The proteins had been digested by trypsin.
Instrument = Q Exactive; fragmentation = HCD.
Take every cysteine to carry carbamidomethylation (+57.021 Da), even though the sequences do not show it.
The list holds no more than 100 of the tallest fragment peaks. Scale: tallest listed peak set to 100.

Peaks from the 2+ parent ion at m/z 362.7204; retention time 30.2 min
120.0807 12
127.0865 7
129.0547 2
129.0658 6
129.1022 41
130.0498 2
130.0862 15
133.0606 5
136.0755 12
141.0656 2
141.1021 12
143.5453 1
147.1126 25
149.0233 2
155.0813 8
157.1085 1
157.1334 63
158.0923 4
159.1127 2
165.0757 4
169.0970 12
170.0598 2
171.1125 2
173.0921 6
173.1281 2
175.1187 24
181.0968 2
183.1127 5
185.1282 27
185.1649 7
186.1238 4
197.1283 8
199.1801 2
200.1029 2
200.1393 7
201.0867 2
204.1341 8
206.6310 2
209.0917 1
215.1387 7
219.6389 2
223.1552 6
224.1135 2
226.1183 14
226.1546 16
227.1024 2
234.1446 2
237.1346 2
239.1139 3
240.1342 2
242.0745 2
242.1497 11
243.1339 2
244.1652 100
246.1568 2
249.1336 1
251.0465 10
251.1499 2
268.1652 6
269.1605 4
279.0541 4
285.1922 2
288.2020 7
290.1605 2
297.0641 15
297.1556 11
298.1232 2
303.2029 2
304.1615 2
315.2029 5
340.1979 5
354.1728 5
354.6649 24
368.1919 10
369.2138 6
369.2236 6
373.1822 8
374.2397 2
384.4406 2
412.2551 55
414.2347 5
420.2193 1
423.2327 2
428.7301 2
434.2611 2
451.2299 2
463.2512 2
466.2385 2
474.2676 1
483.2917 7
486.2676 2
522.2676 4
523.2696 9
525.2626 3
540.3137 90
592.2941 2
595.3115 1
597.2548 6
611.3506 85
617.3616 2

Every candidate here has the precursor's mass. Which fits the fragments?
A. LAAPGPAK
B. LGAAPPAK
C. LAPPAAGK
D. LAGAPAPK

Candidate D.

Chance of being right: 0.99
Fragment matches:
129.0658 int. AG
129.1022 y1-H2O
130.0862 y1-NH3
141.1021 int. AP-CO
147.1126 y1
157.1334 a2
169.0970 int. AP
185.1282 b2
200.1029 int. AGA
206.6310 y4++
226.1183 int. GAP
226.1546 y2-H2O
240.1342 int. APA
242.1497 b3
244.1652 y2
297.1556 int. AGAP
315.2029 y3
412.2551 y4
483.2917 y5
540.3137 y6
611.3506 y7